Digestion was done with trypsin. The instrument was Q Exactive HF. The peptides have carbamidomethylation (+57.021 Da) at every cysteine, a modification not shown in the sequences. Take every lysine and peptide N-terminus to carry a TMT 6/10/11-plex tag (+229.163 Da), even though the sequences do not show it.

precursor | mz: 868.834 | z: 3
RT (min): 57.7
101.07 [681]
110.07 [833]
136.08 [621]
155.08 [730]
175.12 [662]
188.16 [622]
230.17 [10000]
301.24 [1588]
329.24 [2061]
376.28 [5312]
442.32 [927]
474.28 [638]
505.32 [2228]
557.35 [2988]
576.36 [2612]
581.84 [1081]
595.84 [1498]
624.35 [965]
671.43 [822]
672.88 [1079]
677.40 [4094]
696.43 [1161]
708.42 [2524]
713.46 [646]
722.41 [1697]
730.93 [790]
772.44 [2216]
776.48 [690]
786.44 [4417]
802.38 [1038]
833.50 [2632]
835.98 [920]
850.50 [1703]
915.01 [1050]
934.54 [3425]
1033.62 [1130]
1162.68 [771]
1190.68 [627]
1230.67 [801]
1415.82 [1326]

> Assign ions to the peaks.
{"y1 +K": 376.28, "y2 +E": 505.32, "y3 +A": 576.36, "y4 +T": 677.40, "y5 +V": 776.48, "y6 +G": 833.50, "y7 +T": 934.54, "y8 +V": 1033.62, "b1 +V": 329.24, "b2 +L": 442.32, "b3 +D": 557.35, "b4 +R": 713.46, "b9": 1190.68, "b9 2+": 595.84, "b10 2+ +G": 624.35, "b11 2+ +P": 672.88, "b12 2+ +V": 722.41, "b13 2+ +Q": 786.44, "b14 2+ +V": 835.98, "b16 2+ +TG": 915.01, "b4-NH3": 696.43, "b6-NH3": 850.50, "b7-NH3 2+": 474.28, "b10-NH3": 1230.67, "a1": 301.24, "a9": 1162.68, "int. PG": 155.08, "Imm-Q": 101.07, "intact tag": 230.17}

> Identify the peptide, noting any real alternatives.
VLDRPGPPEGPVQVTGVTAEK
Estimated confidence: 0.99

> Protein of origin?
Titin (Ttn, A2ASS6), residues 25504 to 25524.

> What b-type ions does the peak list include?
b1, b2, b3, b4, b9, b10, b11, b12, b13, b14 and b16.

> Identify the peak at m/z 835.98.
Peak at m/z 835.98, assigned b14 2+: the first 14 residues (VLDRPGPPEGPVQV), charge 2+.